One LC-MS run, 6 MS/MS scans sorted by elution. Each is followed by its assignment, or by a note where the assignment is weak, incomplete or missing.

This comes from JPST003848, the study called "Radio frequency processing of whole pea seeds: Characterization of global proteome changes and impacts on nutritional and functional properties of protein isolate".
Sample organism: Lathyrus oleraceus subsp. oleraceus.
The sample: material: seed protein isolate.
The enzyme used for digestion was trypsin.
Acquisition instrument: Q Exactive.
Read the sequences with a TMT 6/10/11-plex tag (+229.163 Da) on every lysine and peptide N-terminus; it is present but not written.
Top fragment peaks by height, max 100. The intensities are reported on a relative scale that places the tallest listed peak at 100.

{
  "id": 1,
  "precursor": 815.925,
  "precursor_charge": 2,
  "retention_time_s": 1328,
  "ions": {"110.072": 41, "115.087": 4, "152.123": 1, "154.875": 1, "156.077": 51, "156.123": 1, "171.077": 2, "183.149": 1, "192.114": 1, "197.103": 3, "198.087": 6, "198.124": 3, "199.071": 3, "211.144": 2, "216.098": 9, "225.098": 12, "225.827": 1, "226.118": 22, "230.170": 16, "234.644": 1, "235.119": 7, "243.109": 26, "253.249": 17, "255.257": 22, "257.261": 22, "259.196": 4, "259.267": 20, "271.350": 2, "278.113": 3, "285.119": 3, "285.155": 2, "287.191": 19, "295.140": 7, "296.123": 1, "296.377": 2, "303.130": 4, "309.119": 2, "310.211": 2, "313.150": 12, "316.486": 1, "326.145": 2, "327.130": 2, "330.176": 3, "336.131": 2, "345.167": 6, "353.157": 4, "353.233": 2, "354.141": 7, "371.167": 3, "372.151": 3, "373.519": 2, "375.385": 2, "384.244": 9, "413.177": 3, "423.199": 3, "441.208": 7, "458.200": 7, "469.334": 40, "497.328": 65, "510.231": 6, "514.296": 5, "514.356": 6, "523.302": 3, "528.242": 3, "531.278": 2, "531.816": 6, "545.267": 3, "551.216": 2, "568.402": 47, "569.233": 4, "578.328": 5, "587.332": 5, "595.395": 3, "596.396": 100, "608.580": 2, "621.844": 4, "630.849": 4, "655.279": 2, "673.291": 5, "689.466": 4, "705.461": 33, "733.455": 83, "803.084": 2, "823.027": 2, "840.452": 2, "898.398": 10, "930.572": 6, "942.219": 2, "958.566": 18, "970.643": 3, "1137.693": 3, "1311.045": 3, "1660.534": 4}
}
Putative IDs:
1. GPLVHPQSQSQSH	99%
Bonds covered: 11 of 12
Fragment ions:
b4 596.40
b5 733.46
b3 497.33
y1 156.08
a4 568.40
Imm-H 110.07
a3 469.33
a5 705.46
y2 243.11
PQ internal 226.12
b1 287.19
b7 958.57
whole tag 230.17
PQS internal 313.15
y2-H2O 225.10
y8 898.40
QS internal 216.10
b2 384.24
PQSQ internal 441.21
y3-NH3 354.14
PQS-H2O internal 295.14
HP internal 235.12
y4 458.20
a7 930.57
QS-H2O internal 198.09
b9-H2O²⁺ 578.33
y6 673.29
b8-H2O²⁺ 514.30
b9²⁺ 587.33
b10²⁺ 630.85
SQS internal 303.13
b10-H2O²⁺ 621.84
y3-H2O 353.16
a1 259.20
y5-NH3 569.23
PQSQS internal 528.24
y3 371.17
b8²⁺ 523.30
SQS-H2O internal 285.12
PQ-CO internal 198.12
y6-H2O 655.28
PLV internal 310.21
PL internal 211.14
PL-CO internal 183.15

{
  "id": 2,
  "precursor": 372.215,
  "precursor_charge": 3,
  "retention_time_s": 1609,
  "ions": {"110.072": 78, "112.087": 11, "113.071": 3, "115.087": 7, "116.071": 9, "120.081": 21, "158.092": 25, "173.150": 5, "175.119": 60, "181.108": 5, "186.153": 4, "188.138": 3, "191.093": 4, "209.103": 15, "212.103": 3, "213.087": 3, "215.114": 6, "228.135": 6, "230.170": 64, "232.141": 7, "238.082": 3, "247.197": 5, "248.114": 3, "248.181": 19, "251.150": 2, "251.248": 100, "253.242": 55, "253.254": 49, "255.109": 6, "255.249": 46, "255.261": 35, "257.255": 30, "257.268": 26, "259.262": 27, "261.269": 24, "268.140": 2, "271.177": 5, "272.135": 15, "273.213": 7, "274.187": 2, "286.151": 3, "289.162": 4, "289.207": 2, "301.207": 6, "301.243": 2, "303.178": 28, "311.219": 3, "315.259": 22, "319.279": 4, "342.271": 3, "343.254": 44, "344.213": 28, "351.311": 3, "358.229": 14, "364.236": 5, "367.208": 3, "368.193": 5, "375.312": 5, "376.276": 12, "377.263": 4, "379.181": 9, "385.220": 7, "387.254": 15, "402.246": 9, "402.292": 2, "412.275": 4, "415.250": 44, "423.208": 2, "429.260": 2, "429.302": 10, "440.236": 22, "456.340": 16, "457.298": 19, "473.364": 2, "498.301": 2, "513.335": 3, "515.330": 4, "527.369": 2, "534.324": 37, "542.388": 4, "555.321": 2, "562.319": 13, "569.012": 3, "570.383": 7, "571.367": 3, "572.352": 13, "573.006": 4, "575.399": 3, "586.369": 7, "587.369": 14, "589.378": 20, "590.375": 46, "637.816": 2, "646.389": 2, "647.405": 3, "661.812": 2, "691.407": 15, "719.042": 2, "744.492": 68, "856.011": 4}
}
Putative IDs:
1. AGGFIHAGR	98%
Bonds covered: 8 of 8
Fragment ions:
Imm-H 110.07
whole tag 230.17
y1 175.12
b3 415.25
a4 534.32
y3 303.18
y1-NH3 158.09
y4 440.24
Imm-F 120.08
a3 387.25
b2 358.23
b4 562.32
Imm-R-NH3 112.09
a1 273.21
y2 232.14
b1 301.21
y2-NH3 215.11
y3-NH3 286.15
y4-NH3 423.21

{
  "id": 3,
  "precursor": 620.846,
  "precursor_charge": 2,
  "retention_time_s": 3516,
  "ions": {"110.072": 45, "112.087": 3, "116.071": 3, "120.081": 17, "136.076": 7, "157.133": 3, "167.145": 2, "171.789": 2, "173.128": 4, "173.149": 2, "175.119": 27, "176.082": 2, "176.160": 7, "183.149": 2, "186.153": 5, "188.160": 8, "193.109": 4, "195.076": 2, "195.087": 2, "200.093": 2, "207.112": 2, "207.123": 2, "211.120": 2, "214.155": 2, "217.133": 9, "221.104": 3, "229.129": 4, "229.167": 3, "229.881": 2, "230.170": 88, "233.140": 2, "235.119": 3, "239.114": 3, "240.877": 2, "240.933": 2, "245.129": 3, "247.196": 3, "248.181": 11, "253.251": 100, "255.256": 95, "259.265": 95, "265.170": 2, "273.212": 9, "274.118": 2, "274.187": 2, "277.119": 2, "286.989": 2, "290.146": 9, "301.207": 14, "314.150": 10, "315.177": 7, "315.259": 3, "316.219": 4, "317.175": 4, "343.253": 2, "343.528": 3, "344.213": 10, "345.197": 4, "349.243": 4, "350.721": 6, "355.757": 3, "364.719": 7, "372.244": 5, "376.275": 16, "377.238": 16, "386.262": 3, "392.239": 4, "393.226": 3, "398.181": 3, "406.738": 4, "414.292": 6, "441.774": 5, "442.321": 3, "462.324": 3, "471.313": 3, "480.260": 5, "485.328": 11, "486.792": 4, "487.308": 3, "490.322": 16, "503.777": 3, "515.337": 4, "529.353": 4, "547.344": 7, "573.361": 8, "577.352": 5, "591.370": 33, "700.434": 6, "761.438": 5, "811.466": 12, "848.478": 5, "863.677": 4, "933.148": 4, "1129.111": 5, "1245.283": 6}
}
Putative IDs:
1. AAIFESFAR	90%
Bonds covered: 6 of 8
Fragment ions:
whole tag 230.17
y1 175.12
Imm-F 120.08
b1 301.21
b3 485.33
a1 273.21
b5 761.44
y4 480.26
b6 848.48
b2 372.24
y2-NH3 229.13
Imm-R-NH3 112.09
y3 393.23

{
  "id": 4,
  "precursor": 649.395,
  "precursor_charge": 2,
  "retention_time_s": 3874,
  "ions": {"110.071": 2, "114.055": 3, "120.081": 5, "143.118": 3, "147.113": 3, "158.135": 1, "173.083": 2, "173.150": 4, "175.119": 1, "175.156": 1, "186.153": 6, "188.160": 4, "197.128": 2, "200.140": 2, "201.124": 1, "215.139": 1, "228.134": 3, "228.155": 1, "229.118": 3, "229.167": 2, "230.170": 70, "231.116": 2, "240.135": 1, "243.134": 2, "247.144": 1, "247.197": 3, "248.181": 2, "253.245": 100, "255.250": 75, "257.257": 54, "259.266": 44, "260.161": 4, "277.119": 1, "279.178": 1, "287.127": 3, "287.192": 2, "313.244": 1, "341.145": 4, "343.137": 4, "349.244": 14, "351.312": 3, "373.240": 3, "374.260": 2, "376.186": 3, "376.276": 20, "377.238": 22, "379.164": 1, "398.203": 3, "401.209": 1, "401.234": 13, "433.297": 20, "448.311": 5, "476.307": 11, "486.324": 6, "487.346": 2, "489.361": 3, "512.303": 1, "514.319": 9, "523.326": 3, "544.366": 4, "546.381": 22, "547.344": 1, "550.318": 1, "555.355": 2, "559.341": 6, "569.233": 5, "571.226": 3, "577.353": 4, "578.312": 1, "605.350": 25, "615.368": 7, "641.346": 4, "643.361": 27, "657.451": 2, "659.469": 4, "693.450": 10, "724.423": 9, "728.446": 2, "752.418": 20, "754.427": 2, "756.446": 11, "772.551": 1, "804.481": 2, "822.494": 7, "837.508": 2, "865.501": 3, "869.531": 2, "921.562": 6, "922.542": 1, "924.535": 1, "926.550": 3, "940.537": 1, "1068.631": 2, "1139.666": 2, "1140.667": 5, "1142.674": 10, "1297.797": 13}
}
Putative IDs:
1. FVEFIGK	90%
Bonds covered: 6 of 6
Fragment ions:
whole tag 230.17
b3 605.35
y3 546.38
b1 377.24
b4 752.42
y1 376.28
y2 433.30
a1 349.24
prec 1297.80
b2 476.31
y4 693.45
a4 724.42
y5 822.49
y6 921.56
a2 448.31
Imm-F 120.08
a3 577.35
b5 865.50
VEF internal 376.19
y5-H2O 804.48
a5 837.51

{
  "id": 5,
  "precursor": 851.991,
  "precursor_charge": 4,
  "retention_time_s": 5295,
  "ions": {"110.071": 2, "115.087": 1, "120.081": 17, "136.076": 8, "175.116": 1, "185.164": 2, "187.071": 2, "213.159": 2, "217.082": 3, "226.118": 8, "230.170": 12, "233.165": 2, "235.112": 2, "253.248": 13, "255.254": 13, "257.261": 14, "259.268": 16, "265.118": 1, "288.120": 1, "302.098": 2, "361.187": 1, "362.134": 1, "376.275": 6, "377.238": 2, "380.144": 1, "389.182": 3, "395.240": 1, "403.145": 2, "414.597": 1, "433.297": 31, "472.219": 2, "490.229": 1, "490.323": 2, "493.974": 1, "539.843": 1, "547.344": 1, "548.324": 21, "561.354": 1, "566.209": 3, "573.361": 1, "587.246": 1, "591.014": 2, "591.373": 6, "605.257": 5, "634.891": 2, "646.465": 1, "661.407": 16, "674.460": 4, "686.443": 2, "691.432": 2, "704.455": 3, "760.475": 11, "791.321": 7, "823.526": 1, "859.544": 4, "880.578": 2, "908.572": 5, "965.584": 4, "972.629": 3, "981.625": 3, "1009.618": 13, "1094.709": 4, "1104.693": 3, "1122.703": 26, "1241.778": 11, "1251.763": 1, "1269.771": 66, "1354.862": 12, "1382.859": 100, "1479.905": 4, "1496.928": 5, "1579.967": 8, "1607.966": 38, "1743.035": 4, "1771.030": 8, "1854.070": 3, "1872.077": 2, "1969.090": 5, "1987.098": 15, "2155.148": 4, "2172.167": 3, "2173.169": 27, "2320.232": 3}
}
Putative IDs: no peptide assigned

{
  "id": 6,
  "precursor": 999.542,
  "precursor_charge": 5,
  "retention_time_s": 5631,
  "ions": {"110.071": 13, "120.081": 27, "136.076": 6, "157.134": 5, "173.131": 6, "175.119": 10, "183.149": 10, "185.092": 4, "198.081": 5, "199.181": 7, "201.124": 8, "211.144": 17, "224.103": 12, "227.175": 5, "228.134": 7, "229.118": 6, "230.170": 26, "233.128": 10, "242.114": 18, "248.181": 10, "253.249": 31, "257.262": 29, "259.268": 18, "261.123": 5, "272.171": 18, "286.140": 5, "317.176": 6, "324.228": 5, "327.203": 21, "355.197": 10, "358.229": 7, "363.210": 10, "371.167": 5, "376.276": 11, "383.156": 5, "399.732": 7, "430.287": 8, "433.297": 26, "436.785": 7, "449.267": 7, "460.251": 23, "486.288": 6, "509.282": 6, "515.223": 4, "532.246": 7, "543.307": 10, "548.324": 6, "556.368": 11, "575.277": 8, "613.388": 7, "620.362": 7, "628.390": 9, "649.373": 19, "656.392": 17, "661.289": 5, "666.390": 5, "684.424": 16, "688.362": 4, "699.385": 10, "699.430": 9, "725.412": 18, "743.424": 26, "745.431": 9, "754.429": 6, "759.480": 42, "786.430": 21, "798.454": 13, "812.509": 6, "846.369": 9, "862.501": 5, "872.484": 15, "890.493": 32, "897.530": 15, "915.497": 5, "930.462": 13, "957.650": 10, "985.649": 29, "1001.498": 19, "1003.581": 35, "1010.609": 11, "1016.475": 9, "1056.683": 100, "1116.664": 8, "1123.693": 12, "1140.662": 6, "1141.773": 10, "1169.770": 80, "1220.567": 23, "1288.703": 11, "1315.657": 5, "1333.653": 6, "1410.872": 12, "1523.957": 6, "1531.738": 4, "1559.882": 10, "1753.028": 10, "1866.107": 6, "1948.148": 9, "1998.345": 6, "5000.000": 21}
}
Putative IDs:
1. QQGISFLIGDVESSQGAFQYFGLKEDQVPLIIIQHTDGK	90%
Bonds covered: 16 of 38
Fragment ions:
b7 1003.58
b6 890.49
Imm-F 120.08
whole tag 230.17
b5 743.42
y2 433.30
y5 786.43
y4 649.37
b5-H2O 725.41
b4 656.39
b6-H2O 872.48
Imm-H 110.07
b10 1288.70
y1 376.28
y23²⁺ 1559.88
b3 543.31
b8 1116.66
b1 358.23
b2 486.29
y3 548.32
Imm-Y 136.08
y8 1140.66
PLI internal 324.23
a6 862.50
IGD internal 286.14